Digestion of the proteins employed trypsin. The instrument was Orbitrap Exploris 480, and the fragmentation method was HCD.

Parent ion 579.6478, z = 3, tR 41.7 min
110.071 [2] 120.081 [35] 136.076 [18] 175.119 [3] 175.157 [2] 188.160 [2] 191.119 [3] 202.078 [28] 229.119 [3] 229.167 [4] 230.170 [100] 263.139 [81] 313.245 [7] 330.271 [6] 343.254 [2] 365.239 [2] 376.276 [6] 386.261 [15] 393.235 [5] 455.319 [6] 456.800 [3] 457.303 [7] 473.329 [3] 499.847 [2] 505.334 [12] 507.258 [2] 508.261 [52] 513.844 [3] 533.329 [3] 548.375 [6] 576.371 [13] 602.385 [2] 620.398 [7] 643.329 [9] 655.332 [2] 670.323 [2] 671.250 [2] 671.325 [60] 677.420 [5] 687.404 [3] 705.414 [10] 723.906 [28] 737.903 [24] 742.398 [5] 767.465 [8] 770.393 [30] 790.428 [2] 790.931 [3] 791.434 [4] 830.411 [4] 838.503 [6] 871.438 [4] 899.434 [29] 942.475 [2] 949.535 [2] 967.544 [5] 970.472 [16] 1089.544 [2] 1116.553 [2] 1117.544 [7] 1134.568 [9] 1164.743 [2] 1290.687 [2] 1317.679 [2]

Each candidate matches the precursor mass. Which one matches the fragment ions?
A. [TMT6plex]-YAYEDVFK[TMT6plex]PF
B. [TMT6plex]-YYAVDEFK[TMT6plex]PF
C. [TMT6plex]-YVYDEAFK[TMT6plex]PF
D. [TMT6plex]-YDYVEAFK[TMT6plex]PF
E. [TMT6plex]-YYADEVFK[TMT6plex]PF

D
Matched b and y ions stand at 7 for A, 7 for B, 11 for C, 13 for D and 7 for E.

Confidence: 99%
Fragment assignments:
F immonium: 120.081
Y immonium: 136.076
internal-VE: 229.119
intact tag: 230.170
y2: 263.139
a1: 365.239
b1: 393.235
internal-K[TMT6plex]P: 455.319
internal-FK[TMT6plex]: 505.334
b2: 508.261
internal-AFK[TMT6plex]: 576.371
y3-H2O: 602.385
y3: 620.398
a3: 643.329
b3: 671.325
internal-EAFK[TMT6plex]: 705.414
b8²⁺: 737.903
a4: 742.398
y4: 767.465
b4: 770.393
y5: 838.503
a5: 871.438
b5: 899.434
a6: 942.475
y6-H2O: 949.535
y6: 967.544
b6: 970.472
a7: 1089.544
b7: 1117.544